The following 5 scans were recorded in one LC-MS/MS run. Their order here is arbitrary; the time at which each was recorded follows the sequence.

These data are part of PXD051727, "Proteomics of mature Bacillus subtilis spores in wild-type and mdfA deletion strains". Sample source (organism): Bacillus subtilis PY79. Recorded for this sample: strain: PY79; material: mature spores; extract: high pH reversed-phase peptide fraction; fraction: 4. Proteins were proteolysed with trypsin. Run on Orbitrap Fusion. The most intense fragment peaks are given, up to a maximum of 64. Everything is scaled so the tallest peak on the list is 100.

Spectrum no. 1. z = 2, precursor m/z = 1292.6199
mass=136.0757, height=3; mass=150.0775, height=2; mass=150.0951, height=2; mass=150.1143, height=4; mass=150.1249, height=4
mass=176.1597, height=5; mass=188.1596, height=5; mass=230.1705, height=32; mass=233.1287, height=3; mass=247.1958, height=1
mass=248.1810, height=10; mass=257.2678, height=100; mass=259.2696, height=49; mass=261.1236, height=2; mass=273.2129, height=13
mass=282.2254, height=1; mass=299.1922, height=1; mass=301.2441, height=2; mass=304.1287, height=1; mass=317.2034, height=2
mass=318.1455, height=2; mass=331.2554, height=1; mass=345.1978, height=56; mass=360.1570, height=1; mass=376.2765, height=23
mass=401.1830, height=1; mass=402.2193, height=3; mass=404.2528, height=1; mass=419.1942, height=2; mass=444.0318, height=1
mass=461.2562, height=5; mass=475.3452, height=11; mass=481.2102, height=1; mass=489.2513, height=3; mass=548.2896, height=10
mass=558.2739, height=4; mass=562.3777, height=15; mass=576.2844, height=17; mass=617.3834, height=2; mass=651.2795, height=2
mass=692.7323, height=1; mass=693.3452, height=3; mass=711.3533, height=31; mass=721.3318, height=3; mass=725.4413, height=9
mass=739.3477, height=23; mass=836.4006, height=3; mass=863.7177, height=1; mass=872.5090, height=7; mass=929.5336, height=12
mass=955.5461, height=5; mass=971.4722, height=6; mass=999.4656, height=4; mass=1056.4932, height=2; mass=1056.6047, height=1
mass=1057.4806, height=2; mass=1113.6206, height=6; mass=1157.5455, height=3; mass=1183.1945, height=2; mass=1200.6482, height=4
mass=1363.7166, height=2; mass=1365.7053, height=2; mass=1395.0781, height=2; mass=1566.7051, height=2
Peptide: [TMT6plex]-N[Deamidated]GSSYPYGTYSGTM[Oxidation]FYSVK[TMT6plex] (99%)
Assignments:
y1+ +K[TMT6plex] 376.28
y2+ +V 475.35
y3+ +S 562.38
y4+ +Y 725.44
y5+ +F 872.51
b1+ +[TMT6plex]-N[Deamidated] 345.20
b2+ +G 402.22
b3+ +S 489.25
b4+ +S 576.28
b5+ +Y 739.35
b6+ +P 836.40
b7+ +Y 999.47
b8+ +G 1056.49
y6-CH4SO+ 955.55
y8-CH4SO+ 1113.62
y9-CH4SO+ 1200.65
y10-CH4SO+ 1363.72
b4-H2O+ 558.27
b5-H2O+ 721.33
a1+ 317.20
a3+ 461.26
a4+ 548.29
a5+ 711.35
a7+ 971.47
internal PYG 318.15
internal PYGT 419.19
internal YPYG 481.21
imm(Y) 136.08
tag ion 230.17
Retention time: 65.0 min

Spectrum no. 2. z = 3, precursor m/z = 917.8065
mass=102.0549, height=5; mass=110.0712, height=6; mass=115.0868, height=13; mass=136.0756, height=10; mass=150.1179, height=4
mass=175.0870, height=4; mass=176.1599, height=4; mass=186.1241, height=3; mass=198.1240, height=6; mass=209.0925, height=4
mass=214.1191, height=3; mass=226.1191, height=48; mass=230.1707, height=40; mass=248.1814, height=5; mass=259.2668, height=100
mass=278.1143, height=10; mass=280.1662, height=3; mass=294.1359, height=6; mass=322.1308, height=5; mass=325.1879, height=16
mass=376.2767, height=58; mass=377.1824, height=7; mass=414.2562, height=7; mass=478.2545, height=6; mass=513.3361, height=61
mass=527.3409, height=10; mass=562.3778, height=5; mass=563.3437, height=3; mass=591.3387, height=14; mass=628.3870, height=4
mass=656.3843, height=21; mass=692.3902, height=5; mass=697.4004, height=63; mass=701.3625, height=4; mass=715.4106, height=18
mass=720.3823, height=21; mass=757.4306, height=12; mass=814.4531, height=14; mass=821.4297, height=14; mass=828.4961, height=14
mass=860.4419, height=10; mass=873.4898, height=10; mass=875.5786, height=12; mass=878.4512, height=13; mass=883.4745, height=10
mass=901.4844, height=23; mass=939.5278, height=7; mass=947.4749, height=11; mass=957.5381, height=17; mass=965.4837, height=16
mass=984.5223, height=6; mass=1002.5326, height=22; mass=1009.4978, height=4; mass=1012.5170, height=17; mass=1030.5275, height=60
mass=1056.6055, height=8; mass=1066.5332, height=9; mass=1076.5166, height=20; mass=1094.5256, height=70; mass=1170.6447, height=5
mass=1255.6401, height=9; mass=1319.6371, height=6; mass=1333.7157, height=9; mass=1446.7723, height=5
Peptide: [TMT6plex]-M[Oxidation]TIETGSEPQVYNVEIW[Oxidation]HK[TMT6plex] (90%)
Assignments:
y1+ +K[TMT6plex] 376.28
y2+ +H 513.34
y3+ +W[Oxidation] 715.41
y4+ +I 828.50
y5+ +E 957.54
y6+ +V 1056.61
y7+ +N 1170.64
y8+ +Y 1333.72
b2+ +[TMT6plex]-M[Oxidation]T 478.25
b3+ +I 591.34
b4+ +E 720.38
b5+ +T 821.43
b6+ +G 878.45
b7+ +S 965.48
b8+ +E 1094.53
b10+ +PQ 1319.64
y3-H2O+ 697.40
y5-H2O+ 939.53
b2-CH4SO+ 414.26
b3-CH4SO+ 527.34
b4-CH4SO+ 656.38
b5-CH4SO+ 757.43
b6-CH4SO+ 814.45
b6-H2O+ 860.44
b7-CH4SO+ 901.48
b7-H2O+ 947.47
b8-CH4SO+ 1030.53
b8-H2O+ 1076.52
b10-CH4SO+ 1255.64
a3+ 563.34
a4+ 692.39
a8+ 1066.53
internal NV-CO 186.12
internal PQ-CO 198.12
internal NV 214.12
internal PQ 226.12
internal YN 278.11
internal PQV 325.19
internal VYN 377.18
internal PQVYNV 701.36
imm(E) 102.05
imm(H) 110.07
imm(Y) 136.08
tag ion 230.17
Retention time: 57.8 min

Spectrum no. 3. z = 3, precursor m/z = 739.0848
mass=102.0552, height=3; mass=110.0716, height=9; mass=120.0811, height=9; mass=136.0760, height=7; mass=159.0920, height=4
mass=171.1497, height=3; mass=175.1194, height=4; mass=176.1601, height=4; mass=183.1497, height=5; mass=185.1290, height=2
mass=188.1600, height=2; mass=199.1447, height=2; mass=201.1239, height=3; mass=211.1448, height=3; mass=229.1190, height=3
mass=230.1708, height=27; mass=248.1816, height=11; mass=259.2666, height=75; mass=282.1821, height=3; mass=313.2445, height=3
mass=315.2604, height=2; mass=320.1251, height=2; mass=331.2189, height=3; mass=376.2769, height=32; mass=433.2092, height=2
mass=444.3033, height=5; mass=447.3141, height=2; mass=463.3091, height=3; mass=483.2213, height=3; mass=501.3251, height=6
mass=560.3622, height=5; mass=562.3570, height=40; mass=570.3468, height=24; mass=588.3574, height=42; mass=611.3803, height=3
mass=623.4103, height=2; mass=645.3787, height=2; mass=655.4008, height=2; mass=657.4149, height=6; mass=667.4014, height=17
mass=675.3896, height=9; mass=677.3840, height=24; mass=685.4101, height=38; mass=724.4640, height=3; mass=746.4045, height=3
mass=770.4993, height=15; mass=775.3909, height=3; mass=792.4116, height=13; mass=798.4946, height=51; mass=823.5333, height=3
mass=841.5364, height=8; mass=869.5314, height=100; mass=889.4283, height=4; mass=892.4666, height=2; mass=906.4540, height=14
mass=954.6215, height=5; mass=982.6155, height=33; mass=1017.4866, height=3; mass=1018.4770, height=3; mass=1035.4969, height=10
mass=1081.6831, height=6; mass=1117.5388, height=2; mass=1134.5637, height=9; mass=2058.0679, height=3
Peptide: [TMT6plex]-TLGSPIALVVENN[Deamidated]DWK[TMT6plex] (99%)
Assignments:
y1+ +K[TMT6plex] 376.28
y2+ +W 562.36
y3+ +D 677.38
y4+ +N[Deamidated] 792.41
y5+ +N 906.45
y6+ +E 1035.50
y7+ +V 1134.56
b1+ +[TMT6plex]-T 331.22
b2+ +L 444.30
b3+ +G 501.33
b4+ +S 588.36
b5+ +P 685.41
b6+ +I 798.49
b7+ +A 869.53
b8+ +L 982.62
b9+ +V 1081.68
y4-NH3+ 775.39
y5-NH3+ 889.43
y6-H2O+ 1017.49
y6-NH3+ 1018.48
y7-NH3+ 1117.54
b4-H2O+ 570.35
b5-H2O+ 667.40
a4+ 560.36
a5+ 657.41
a6+ 770.50
a7+ 841.54
a8+ 954.62
internal VV-CO 171.15
internal PI-CO 183.15
internal IA 185.13
internal VV 199.14
internal VE-CO 201.12
internal PI 211.14
internal VE 229.12
internal PIA 282.18
imm(E) 102.06
imm(W) 159.09
tag ion 230.17
Retention time: 91.6 min

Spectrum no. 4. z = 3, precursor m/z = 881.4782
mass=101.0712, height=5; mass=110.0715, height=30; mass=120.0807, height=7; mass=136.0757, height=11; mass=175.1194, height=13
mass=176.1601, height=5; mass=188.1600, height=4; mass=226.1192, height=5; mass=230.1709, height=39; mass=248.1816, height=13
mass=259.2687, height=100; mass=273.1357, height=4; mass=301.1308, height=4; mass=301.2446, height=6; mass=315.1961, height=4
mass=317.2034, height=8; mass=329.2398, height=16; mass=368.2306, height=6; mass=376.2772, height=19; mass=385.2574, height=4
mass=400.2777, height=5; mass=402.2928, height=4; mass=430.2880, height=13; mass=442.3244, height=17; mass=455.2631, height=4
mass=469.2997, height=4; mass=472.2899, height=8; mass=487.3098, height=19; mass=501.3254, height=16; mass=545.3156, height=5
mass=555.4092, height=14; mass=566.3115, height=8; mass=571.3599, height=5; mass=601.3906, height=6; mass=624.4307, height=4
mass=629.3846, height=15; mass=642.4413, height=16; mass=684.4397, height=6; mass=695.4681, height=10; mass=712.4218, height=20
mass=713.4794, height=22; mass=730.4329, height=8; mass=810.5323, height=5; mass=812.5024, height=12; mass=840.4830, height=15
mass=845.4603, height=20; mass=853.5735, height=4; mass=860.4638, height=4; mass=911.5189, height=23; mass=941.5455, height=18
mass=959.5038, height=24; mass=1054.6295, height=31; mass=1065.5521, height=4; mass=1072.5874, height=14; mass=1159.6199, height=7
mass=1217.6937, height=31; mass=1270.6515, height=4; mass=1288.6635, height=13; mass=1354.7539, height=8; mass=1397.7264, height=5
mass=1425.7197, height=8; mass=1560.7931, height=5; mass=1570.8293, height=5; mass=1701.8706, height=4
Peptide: [TMT6plex]-SIAQTN[Deamidated]NLSEHYLEQLVSPLR (85%) / none of these (15%)
Assignments:
y1+ +R 175.12
y3+ +PL 385.26
y4+ +S 472.29
y5+ +V 571.36
y6+ +L 684.44
y7+ +Q 812.50
y8+ +E 941.55
y9+ +L 1054.63
y10+ +Y 1217.69
y11+ +H 1354.75
y13+ +SE 1570.83
b1+ +[TMT6plex]-S 317.20
b2+ +I 430.29
b3+ +A 501.33
b4+ +Q 629.38
b5+ +T 730.43
b6+ +N[Deamidated] 845.46
b7+ +N 959.50
b8+ +L 1072.59
b9+ +S 1159.62
b10+ +E 1288.66
b11+ +H 1425.72
b13+ +YL 1701.87
y3-NH3+ 368.23
y4-NH3+ 455.26
b5-H2O+ 712.42
b10-H2O+ 1270.65
a2+ 402.29
a4+ 601.39
a11+ 1397.73
internal HY-CO 273.14
internal HY 301.13
imm(Q) 101.07
imm(H) 110.07
imm(Y) 136.08
tag ion 230.17
Retention time: 89.2 min

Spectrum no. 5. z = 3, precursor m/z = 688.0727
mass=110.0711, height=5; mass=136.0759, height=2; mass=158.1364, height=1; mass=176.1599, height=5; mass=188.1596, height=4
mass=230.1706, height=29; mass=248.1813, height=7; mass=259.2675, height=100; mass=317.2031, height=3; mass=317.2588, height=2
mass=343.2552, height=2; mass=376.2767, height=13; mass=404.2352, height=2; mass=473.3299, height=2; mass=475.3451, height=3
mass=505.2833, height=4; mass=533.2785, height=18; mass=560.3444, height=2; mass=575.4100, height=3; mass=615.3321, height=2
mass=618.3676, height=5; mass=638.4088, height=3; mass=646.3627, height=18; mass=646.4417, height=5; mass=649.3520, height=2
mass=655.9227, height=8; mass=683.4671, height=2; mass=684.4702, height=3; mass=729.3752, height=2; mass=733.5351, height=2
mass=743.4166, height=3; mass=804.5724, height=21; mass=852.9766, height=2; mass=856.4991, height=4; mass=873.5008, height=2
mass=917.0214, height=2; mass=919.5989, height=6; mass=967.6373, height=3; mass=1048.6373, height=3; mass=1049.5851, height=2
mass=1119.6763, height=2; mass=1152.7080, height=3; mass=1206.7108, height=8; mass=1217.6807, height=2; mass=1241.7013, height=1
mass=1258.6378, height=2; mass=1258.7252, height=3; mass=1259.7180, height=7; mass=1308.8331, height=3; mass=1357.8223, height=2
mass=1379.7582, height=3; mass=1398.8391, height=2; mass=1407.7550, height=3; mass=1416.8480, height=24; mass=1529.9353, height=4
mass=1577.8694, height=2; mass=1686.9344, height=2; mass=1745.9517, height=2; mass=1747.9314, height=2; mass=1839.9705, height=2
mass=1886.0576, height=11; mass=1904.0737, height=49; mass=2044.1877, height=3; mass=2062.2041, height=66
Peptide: [TMT6plex]-SSELPLSAEDAK[TMT6plex]K[TMT6plex] (99%)
Assignments:
y1+ +K[TMT6plex] 376.28
y2+ +K[TMT6plex] 733.54
y3+ +A 804.57
y4+ +D 919.60
y5+ +E 1048.64
y6+ +A 1119.68
y6++ 560.34
y7+ +S 1206.71
y9+ +PL 1416.85
y10+ +L 1529.94
y12++ +SE 873.50
b1+ +[TMT6plex]-S 317.20
b2+ +S 404.24
b3+ +E 533.28
b4+ +L 646.36
b5+ +P 743.42
b6+ +L 856.50
b10+ 1258.64
b12+ +AK[TMT6plex] 1686.93
y9-H2O+ 1398.84
a3+ 505.28
a4+ 618.37
precursor+ 2062.20
tag ion 230.17
Retention time: 47.4 min